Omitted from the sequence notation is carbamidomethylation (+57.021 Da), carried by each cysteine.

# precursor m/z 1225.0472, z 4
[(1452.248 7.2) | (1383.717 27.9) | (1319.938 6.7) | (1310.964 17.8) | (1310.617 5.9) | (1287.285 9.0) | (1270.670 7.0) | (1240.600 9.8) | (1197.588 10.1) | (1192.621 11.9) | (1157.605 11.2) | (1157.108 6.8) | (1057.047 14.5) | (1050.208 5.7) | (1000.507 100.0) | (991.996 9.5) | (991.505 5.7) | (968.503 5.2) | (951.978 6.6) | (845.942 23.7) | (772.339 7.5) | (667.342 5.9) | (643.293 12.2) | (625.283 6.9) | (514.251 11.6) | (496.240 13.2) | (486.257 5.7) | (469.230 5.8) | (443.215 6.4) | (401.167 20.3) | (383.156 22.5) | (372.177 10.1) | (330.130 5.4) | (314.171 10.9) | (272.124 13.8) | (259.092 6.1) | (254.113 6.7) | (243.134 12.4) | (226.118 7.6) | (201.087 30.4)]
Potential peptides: none found

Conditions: Species sampled: Homo sapiens. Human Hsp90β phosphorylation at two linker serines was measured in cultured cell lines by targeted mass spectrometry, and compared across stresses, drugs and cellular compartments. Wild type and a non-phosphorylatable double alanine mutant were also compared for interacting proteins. Recorded on Orbitrap Fusion.